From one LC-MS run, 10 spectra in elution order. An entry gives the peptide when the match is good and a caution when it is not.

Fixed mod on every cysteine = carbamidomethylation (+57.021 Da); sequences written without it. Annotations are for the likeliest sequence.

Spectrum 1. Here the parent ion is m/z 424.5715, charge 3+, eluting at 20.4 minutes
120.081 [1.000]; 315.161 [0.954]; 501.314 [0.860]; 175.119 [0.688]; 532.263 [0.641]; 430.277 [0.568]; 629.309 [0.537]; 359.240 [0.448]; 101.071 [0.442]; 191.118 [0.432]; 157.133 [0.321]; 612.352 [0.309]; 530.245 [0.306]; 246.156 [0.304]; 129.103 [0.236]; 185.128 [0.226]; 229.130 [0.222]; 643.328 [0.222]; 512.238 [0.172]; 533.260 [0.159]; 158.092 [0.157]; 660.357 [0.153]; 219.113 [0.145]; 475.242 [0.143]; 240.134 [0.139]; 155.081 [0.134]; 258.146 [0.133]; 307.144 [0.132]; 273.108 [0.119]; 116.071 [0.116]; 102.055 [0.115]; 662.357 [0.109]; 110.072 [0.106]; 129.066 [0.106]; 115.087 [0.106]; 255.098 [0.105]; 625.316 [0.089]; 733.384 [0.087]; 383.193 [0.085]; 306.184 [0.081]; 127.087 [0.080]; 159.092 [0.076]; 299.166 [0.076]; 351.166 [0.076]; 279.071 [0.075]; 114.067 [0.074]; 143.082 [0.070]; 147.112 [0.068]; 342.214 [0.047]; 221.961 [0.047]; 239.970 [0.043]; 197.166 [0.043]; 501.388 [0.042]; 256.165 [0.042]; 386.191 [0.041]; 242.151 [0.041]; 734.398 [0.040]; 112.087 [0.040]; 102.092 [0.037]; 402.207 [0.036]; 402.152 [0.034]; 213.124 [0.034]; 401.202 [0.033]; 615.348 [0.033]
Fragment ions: y1 (175.119) | y2 (246.156) | y3 (359.240) | y4 (430.277) | y5 (501.314) | b2 (258.146) | b3 (401.202) | b4 (530.245) | b5 (643.328) | y1-NH3 (158.092) | y2-NH3 (229.130) | y3-NH3 (342.214) | y6-NH3 (612.352) | b2-H2O (240.134) | b3-H2O (383.193) | b4-H2O (512.238) | b5-H2O (625.316) | int. AAL (256.165) | int. E(me)EL (386.191) | int. EE(me)E (402.152) | imm Q (101.071) | imm E (102.055) | imm R-NH3 (112.087)
Assignment: KEE(me)ELQAALAR
Estimated confidence: high
Other candidates: nothing close

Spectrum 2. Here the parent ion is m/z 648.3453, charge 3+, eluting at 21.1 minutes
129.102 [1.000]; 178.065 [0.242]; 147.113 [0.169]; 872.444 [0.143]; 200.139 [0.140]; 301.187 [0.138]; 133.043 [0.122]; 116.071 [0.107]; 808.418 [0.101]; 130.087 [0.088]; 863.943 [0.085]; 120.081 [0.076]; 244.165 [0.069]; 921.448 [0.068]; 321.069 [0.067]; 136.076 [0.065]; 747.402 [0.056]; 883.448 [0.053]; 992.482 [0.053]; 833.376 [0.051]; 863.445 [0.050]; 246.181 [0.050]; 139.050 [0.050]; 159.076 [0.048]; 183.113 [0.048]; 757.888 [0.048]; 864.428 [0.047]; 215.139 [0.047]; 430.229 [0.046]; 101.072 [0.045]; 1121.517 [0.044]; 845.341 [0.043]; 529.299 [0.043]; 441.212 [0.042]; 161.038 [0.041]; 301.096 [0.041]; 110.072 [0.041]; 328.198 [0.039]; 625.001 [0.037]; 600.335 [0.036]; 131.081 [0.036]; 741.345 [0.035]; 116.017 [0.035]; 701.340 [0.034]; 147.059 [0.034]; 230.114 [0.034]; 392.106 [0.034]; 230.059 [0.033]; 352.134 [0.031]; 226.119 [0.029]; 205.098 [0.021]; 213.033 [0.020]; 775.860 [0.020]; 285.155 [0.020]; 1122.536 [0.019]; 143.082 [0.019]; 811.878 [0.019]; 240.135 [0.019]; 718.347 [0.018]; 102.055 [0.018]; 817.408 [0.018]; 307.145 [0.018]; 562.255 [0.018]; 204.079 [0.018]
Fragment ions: y1 (147.113) | y2 (246.181) | y8 2+ (430.229) | y13 2+ (757.888) | y14 2+ (808.418) | y15 2+ (872.444) | b2 (200.139) | b3 (328.198) | y1-H2O (129.102) | y1-NH3 (130.087) | y15-H2O 2+ (863.445) | b2-NH3 (183.113) | imm Q (101.072) | imm E (102.055) | y15-H2O 2+ iso1 (863.943)
Assignment: AKQTLE(me)NERGELANEVK
Estimated confidence: very low
Other candidates: AKQTLENE(me)RGELANEVK (very low); AKQTLENERGE(me)LANEVK (very low); AKQTLENERGELANE(me)VK (very low)
Positional isomers that this scan does not fully resolve.

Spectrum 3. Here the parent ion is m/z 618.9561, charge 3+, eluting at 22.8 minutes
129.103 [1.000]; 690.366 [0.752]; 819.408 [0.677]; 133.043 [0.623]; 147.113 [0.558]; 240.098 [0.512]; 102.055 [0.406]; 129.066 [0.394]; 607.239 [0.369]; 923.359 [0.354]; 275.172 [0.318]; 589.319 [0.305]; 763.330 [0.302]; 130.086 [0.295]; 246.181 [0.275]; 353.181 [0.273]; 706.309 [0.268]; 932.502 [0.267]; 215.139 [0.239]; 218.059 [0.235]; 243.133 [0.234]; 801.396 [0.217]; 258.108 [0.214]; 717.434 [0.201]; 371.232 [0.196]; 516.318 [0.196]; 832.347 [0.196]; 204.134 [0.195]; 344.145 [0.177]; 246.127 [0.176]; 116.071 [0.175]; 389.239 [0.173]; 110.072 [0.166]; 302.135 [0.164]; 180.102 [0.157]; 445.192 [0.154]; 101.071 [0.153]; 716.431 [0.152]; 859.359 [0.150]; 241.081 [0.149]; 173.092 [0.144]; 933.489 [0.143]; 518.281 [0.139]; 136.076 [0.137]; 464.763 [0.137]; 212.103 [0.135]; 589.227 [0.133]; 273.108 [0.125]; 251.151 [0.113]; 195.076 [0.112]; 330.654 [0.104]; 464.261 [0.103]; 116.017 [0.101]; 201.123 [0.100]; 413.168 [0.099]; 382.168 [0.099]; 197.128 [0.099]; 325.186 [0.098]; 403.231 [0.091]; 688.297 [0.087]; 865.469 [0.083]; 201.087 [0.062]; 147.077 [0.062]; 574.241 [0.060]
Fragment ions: y1 (147.113) | y2 (246.181) | y3 (389.239) | y4 (518.281) | y5 (589.319) | y6 (690.366) | y7 (819.408) | y8 (932.502) | b5 (607.239) | b6 (706.309) | b7 (763.330) | b7 2+ (382.168) | b8 (923.359) | y1-H2O (129.103) | y1-NH3 (130.086) | y3-H2O (371.232) | y7-H2O (801.396) | b5-H2O (589.227) | b6-H2O (688.297) | b8-CH4SO (859.359) | b10-H2O 2+ (574.241) | int. DSV (302.135) | int. AEE(me) (344.145) | int. TAEE(me) (445.192) | imm E (102.055) | imm C(cam) (133.043)
Assignment: KM(ox)EDSVGCLETAEE(me)VK
Estimated confidence: high
Other candidates: nothing close

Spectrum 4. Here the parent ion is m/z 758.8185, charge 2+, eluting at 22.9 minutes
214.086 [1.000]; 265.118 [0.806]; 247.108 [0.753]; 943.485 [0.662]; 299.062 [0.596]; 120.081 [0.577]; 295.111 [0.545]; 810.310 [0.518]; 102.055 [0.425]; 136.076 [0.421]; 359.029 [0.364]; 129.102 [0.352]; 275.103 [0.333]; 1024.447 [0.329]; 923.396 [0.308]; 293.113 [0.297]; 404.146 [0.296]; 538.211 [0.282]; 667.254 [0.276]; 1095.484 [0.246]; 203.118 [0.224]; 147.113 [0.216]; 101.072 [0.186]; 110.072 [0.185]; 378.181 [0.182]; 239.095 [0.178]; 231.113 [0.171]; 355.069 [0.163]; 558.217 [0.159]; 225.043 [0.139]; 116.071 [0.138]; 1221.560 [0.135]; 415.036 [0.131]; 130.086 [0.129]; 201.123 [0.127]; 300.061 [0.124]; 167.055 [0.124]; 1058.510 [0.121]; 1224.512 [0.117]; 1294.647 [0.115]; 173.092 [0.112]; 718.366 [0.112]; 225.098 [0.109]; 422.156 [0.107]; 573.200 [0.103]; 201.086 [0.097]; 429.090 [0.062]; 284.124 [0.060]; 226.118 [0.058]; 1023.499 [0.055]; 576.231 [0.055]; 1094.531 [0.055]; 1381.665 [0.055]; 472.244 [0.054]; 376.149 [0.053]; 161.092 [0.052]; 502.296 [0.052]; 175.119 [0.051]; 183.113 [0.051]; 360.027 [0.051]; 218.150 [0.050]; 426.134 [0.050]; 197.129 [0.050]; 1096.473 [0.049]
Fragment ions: y1 (147.113) | y2 (218.150) | y3 (378.181) | y4 (538.211) | y5 (667.254) | y6 (810.310) | y7 (923.396) | y8 (1024.447) | y9 (1095.484) | b2 (293.113) | b3 (422.156) | y1-H2O (129.102) | y1-NH3 (130.086) | y2-NH3 (201.123) | b2-H2O (275.103) | b3-H2O (404.146) | b5-H2O (576.231) | a1 (102.055) | a2 (265.118) | imm Y (136.076)
Assignment: EYEATLE(me)ECCAK
Estimated confidence: high
Other candidates: nothing close

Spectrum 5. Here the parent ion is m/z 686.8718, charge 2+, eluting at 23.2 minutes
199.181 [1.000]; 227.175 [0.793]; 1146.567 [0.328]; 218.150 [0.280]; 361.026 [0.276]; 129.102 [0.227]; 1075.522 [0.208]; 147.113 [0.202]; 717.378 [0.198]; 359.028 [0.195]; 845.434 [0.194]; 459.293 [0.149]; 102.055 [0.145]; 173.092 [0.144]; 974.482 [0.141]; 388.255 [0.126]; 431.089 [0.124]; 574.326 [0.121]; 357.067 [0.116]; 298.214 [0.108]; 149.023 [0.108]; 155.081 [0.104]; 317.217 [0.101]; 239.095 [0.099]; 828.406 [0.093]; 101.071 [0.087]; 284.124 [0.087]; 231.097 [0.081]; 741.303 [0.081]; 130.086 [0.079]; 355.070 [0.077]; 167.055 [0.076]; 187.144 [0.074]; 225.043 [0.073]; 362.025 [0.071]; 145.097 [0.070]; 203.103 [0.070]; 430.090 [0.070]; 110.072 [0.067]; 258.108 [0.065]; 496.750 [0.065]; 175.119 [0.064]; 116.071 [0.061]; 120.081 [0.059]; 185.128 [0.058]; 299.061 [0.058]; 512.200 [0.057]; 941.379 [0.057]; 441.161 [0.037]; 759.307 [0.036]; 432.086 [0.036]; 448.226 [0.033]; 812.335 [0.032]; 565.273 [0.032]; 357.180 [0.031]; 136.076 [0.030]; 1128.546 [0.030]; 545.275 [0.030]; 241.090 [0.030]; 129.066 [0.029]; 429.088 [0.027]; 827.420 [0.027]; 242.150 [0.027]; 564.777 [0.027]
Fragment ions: y1 (147.113) | y2 (218.150) | y3 (317.217) | y4 (388.255) | y5 (459.293) | y6 (574.326) | y7 (717.378) | y8 (845.434) | y9 (974.482) | y10 (1075.522) | y11 (1146.567) | b2 (227.175) | b3 (298.214) | y1-H2O (129.102) | y1-NH3 (130.086) | y8-H2O (827.420) | y8-NH3 (828.406) | y11-H2O (1128.546) | y11-H2O 2+ (564.777) | y11-NH3 2+ (565.273) | a2 (199.181) | int. AT-CO (145.097) | int. AT-H2O (155.081) | int. AT (173.092) | int. LA (185.128) | int. TE-CO (203.103) | int. TE (231.097) | int. AAV (242.150) | int. EQ (258.108) | imm Q (101.071) | imm E (102.055)
Assignment: LLATEQE(me)DAAVAK
Estimated confidence: high
Other candidates: nothing close

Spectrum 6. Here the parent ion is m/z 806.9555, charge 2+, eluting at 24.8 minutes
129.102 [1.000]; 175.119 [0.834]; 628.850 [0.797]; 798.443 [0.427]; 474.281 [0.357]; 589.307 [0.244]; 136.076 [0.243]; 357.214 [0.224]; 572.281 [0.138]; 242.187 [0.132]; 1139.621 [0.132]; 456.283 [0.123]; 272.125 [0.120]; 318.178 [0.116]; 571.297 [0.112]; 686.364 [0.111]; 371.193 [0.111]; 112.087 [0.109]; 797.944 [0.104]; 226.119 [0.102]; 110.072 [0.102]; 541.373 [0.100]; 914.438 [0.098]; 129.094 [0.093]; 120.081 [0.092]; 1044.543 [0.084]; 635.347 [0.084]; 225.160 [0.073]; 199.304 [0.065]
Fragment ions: y1 (175.119) | y3 (474.281) | y4 (589.307) | y8 (1044.543) | y10 2+ (628.850) | y11 2+ (686.364) | b2 (242.187) | b3 (357.214) | b4 (456.283) | b10 (1139.621) | y4-H2O (571.297) | y4-NH3 (572.281) | y7-NH3 (914.438) | b2-NH3 (225.160) | prec-H2O 2+ (797.944) | prec-NH3 2+ (798.443) | imm R-NH3 (112.087)
Assignment: LKDVLLQVDDE(me)RR
Estimated confidence: moderate
Other candidates: LKDVLLQVDDER(me)R (very low)
Positional isomers that this scan does not fully resolve.

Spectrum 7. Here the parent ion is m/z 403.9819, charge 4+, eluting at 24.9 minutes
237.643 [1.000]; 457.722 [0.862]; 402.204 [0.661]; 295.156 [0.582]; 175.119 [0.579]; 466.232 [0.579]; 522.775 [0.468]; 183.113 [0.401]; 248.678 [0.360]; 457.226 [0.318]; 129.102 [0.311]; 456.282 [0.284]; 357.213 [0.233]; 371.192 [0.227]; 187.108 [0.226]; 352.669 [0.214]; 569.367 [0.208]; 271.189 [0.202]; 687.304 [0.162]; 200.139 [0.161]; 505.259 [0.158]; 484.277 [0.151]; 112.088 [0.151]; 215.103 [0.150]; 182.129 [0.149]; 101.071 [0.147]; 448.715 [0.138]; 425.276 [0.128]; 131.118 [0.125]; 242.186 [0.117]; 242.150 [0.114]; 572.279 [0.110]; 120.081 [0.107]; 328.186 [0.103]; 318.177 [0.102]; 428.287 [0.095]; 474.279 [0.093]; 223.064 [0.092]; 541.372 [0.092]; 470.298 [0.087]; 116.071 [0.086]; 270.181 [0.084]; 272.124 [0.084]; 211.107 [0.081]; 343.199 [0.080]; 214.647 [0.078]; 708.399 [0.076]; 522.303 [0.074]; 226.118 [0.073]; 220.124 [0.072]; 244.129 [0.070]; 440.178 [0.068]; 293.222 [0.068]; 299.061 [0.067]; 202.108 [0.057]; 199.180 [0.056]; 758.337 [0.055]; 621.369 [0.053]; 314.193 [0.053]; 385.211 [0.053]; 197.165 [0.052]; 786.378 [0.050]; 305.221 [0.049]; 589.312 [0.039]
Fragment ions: y1 (175.119) | y3 (474.279) | y3 2+ (237.643) | y4 2+ (295.156) | y5 2+ (352.669) | y6 2+ (402.204) | y7 2+ (466.232) | y8 2+ (522.775) | b2 (242.186) | b3 (357.213) | b4 (456.282) | b5 (569.367) | y2-NH3 (314.193) | y4-NH3 (572.279) | y5-NH3 (687.304) | y6-NH3 (786.378) | y7-H2O 2+ (457.226) | y7-NH3 2+ (457.722) | a4 (428.287) | a5 (541.372) | int. DV-CO (187.108) | int. DV (215.103) | int. LQ (242.150) | int. KD (244.129) | int. DVL (328.186) | int. KDV (343.199) | imm Q (101.071) | imm R-NH3 (112.088)
Assignment: LKDVLLQVDDE(me)RR
Estimated confidence: moderate
Other candidates: LKDVLLQVDDER(me)R (very low)
Positional isomers that this scan does not fully resolve.

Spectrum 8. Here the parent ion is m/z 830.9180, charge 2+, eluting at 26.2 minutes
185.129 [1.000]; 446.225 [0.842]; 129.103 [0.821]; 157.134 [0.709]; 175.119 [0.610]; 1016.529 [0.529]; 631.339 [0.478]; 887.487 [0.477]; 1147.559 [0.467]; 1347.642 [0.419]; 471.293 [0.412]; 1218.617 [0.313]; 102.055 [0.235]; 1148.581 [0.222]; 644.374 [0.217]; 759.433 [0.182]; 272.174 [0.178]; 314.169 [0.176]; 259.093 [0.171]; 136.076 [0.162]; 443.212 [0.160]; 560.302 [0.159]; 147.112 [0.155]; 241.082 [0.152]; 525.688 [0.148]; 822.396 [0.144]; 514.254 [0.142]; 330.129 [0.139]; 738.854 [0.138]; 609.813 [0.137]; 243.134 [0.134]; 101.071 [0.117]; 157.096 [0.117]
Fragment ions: y1 (175.119) | y4 (560.302) | y5 (631.339) | y6 (759.433) | y7 (887.487) | y8 (1016.529) | y9 (1147.559) | y10 (1218.617) | y10 2+ (609.813) | y11 (1347.642) | y12 2+ (738.854) | b2 (185.129) | b3 (314.169) | b4 (443.212) | b5 (514.254) | a2 (157.134) | prec-NH3 2+ (822.396) | int. EE-H2O (241.082) | int. LE (243.134) | int. EE (259.093) | int. EEA (330.129) | imm Q (101.071) | imm E (102.055)
Assignment: ALEEAMEQKAELE(me)R
Estimated confidence: low
Other candidates: ALEEAMEQKAE(me)LER (low)
Positional isomers that this scan does not fully resolve.

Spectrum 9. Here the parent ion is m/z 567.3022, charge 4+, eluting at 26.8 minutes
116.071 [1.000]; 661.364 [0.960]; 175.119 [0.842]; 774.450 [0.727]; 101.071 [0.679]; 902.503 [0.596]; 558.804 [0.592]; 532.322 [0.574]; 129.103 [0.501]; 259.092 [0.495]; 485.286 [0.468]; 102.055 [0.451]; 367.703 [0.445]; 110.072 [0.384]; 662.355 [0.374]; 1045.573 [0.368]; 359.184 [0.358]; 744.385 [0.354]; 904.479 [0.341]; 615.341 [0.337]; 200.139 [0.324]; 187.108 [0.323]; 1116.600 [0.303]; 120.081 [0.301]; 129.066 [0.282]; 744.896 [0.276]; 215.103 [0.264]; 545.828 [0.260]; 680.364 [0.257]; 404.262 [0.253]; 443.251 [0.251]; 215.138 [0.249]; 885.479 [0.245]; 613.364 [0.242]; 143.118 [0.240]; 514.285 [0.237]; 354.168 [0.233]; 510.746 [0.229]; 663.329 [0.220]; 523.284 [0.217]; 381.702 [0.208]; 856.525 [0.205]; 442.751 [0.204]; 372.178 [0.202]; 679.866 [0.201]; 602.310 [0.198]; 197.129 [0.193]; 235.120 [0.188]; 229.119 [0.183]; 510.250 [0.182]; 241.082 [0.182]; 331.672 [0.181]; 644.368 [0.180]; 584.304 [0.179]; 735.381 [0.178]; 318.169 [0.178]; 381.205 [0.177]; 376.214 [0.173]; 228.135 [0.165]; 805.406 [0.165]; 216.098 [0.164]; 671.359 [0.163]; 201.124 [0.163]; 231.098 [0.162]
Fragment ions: y1 (175.119) | y3 (404.262) | y4 (532.322) | y5 (661.364) | y6 (774.450) | y7 (902.503) | y8 (1045.573) | y8 2+ (523.284) | y9 (1116.600) | y9 2+ (558.804) | y10 2+ (615.341) | y11 2+ (679.866) | y12 2+ (744.385) | y7-NH3 (885.479) | y7-H2O 2+ (442.751) | y8-H2O 2+ (514.285) | y11-NH3 2+ (671.359) | y12-H2O 2+ (735.381) | b2-H2O 2+ (120.081) | b3-H2O (376.214) | b6-NH3 (663.329) | b6-H2O 2+ (331.672) | b7-H2O 2+ (381.205) | b7-NH3 2+ (381.702) | b9-H2O 2+ (510.250) | b9-NH3 2+ (510.746) | b11-H2O 2+ (602.310) | a1 (101.071) | int. AE(me)-CO (187.108) | int. VE-CO (201.124) | int. AE(me) (215.103) | int. SQ (216.098) | int. VE (229.119) | int. EE-CO (231.098) | int. EE-H2O (241.082) | int. EE (259.092) | int. EEL-H2O (354.168) | int. EEL (372.178) | imm E (102.055) | imm H (110.072) | y11 2+ iso1 (680.364)
Assignment: QKHSQAVEELAE(me)QLEQTKR
Estimated confidence: high
Other candidates: nothing close

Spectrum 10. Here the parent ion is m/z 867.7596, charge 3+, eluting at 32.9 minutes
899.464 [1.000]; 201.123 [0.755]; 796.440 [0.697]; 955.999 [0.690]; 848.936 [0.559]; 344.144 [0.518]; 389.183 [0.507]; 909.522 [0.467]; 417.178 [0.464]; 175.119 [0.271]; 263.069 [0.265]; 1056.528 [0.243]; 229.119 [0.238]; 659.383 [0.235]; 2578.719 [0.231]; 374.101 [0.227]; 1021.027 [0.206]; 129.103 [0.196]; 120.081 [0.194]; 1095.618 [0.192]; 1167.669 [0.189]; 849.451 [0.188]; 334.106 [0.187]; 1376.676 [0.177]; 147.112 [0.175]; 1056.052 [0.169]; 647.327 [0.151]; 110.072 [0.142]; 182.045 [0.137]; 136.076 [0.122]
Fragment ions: y1 (175.119) | y5 (659.383) | y6 (796.440) | y7 (909.522) | y9 (1095.618) | y14 2+ (848.936) | y15 2+ (899.464) | y16 2+ (955.999) | y18 2+ (1056.052) | b2 (229.119) | b3 (344.144) | a2 (201.123) | int. DM(ox) (263.069) | int. DM(ox)A (334.106) | imm H (110.072)
Assignment: VEDM(ox)AELTCLNE(me)ASVLHNLKER
Estimated confidence: high
Other candidates: nothing close

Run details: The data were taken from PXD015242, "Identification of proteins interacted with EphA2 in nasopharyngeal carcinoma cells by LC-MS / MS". Sample: Homo sapiens. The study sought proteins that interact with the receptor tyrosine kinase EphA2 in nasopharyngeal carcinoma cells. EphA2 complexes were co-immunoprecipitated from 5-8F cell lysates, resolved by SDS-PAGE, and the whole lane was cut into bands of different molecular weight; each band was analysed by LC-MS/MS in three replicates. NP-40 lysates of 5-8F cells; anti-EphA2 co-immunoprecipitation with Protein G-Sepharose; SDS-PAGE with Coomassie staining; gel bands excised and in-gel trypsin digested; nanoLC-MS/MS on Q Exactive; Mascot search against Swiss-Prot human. Conditions of this sample: strain: 5-8F nasopharyngeal carcinoma cell line; material: cell lysate; health: nasopharyngeal carcinoma; extract: anti-EphA2 co-immunoprecipitate, SDS-PAGE in-gel tryptic digest. The peptides result from digestion with trypsin. MS2 spectra: HCD, acquired on Q Exactive.